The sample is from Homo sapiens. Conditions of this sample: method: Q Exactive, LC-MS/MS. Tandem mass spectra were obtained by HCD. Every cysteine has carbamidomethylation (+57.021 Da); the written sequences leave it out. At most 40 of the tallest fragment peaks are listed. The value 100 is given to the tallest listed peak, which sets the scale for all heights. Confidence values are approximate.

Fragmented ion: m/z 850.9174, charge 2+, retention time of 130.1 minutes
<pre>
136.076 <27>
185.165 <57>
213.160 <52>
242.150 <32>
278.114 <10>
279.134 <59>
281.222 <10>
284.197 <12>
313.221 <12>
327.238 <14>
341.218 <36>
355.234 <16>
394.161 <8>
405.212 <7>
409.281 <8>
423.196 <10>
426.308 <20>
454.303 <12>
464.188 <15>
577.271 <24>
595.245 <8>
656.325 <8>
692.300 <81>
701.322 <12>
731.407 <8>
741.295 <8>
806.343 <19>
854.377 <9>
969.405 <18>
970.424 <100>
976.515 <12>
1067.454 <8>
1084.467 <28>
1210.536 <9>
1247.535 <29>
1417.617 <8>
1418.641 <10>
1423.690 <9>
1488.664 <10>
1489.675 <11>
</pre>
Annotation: 279.134 y2 +PY | 394.161 y3 +D | 701.322 y6 +GHI | 970.424 y9 +PGD | 1084.467 y10 +N | 1247.535 y11 +Y | 1488.664 y14 +AGL | 213.160 b2 +VL | 284.197 b3 +A | 341.218 b4 +G | 454.303 b5 +L | 731.407 b7 +YN | 1067.454 y10-NH3 | 185.165 a2 | 313.221 a4 | 426.308 a5 | 242.150 LAG internal | 278.114 YN internal | 355.234 LAGL internal | 405.212 AGLY internal | 423.196 DGHI internal | 464.188 PGDGH internal | 577.271 PGDGHI internal | 136.076 imm. Y | 1489.675 y14 13C
Ranking:
1. VLAGLYNPGDGHIDPY (confidence 0.99)
Formula: C78H113N19O24
Calculated monoisotopic mass: 1699.8206 Da
Precursor error: -0.2 ppm
From protein: Dimethylglycine dehydrogenase, mitochondrial (DMGDH, Q9UI17)
Position in protein: 181-196
Neutral mass: 1699.820 Da
Order not fixed by the main ion series: V1-L2, P8-D10, G11-I13, P15-Y16